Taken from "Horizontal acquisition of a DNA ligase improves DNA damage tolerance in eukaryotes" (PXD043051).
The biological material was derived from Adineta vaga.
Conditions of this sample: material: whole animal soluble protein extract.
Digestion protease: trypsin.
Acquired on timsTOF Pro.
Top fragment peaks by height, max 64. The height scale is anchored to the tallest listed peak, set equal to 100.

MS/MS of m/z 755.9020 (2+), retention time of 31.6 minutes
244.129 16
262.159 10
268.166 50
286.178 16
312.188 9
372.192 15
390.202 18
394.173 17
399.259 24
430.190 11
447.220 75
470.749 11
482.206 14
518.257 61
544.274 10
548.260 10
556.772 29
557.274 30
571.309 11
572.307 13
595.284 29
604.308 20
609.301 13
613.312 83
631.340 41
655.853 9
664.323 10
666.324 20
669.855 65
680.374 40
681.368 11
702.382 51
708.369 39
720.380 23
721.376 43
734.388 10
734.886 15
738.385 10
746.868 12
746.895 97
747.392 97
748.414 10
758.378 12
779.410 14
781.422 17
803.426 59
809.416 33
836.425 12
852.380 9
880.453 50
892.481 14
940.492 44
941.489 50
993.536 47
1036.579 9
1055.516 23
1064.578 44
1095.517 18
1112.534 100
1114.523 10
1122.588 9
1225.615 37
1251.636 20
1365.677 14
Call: ATILGDHTALAGENK, very strong, 99%
PTMs: none; Error: +7.1 ppm; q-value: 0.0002; Observed mass: 1509.789 Da; Order not fixed by the main ion series: E13-K15
Peak annotations:
244.129 16 y(2)-NH3
262.159 10 ?
268.166 50 b(3)-H2O
286.178 16 b(3)
312.188 9 ?
372.192 15 y(3)-H2O
390.202 18 y(3)
394.173 17 ?
399.259 24 b(4)
430.190 11 y(4)-NH3
447.220 75 y(4)
470.749 11 y(9)++
482.206 14 ?
518.257 61 y(5)
544.274 10 ?
548.260 10 y(11)-NH3++
556.772 29 y(11)++
557.274 30 y(11)++ M+1
571.309 11 b(6)
572.307 13 ?
595.284 29 ?
604.308 20 y(12)-H2O++
609.301 13 ?
613.312 83 y(12)++
631.340 41 y(6)
655.853 9 ?
664.323 10 ?
666.324 20 ?
669.855 65 y(13)++
680.374 40 a(7)
681.368 11 ?
702.382 51 y(7)
708.369 39 b(7)
720.380 23 y(14)++
721.376 43 ?
734.388 10 ?
734.886 15 ?
738.385 10 ?
746.868 12 ?
746.895 97 parent-H2O++
747.392 97 parent-H2O++ M+1
748.414 10 ?
758.378 12 ?
779.410 14 ?
781.422 17 a(8)
803.426 59 y(8)
809.416 33 b(8)
836.425 12 ?
852.380 9 ?
880.453 50 b(9)
892.481 14 ?
940.492 44 y(9)
941.489 50 y(9) M+1
993.536 47 b(10)
1036.579 9 a(11)
1055.516 23 y(10)
1064.578 44 b(11)
1095.517 18 y(11)-NH3
1112.534 100 y(11)
1114.523 10 ?
1122.588 9 ?
1225.615 37 y(12)
1251.636 20 ?
1365.677 14 ?